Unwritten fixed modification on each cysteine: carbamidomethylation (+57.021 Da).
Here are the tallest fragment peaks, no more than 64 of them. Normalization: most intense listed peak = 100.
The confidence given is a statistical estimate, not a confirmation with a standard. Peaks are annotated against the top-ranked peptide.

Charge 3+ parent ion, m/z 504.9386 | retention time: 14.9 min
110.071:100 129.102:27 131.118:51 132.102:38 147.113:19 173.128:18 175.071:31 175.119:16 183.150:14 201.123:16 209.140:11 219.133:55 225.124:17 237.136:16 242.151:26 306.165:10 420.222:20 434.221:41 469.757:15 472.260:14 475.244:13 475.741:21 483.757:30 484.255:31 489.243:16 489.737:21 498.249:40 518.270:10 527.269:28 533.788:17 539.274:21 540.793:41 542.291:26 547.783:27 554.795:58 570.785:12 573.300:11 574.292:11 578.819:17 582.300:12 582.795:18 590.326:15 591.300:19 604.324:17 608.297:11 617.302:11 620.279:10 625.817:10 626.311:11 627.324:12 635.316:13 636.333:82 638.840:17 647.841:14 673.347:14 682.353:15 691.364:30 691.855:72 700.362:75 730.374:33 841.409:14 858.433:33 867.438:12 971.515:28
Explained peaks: y1 132.102, y2 219.133, y3 306.165, y5 542.291, y10^2+ 578.819, y11^2+ 636.333, y12^2+ 700.362, b2 242.151, b8 971.515, b9^2+ 554.795, b10^2+ 604.324, b11^2+ 647.841, y2-18 201.123, y11-18^2+ 627.324, y12-17^2+ 691.855, b2-17 225.124, b11-18^2+ 638.840, b12-18^2+ 682.353, int(SS) 175.071, int(HV-28) 209.140, int(HV) 237.136, imm(H) 110.071
Top hit: IQDAHRLHHVSSL
Match probability: 0.99
Close rivals: nothing close
Modified residues: none; Calculated mass: 1511.7957 Da; Intensity explained: 47%; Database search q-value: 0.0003; Stretches of unproven order: A4-H8

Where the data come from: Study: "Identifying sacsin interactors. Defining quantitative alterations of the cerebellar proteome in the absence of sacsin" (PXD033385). Species in the dataset: Homo sapiens and Mus musculus. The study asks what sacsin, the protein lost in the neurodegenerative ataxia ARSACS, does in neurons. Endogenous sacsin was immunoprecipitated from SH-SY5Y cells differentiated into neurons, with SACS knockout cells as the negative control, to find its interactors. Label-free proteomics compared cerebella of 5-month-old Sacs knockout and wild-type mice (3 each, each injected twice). Conditions of this sample: strain: C57BL/6; material: cerebellum; genotype: Sacs knockout; extract: whole tissue lysate (8 M urea); method: Orbitrap Exploris 480. Protein cleavage by trypsin. Fragmentation used: HCD.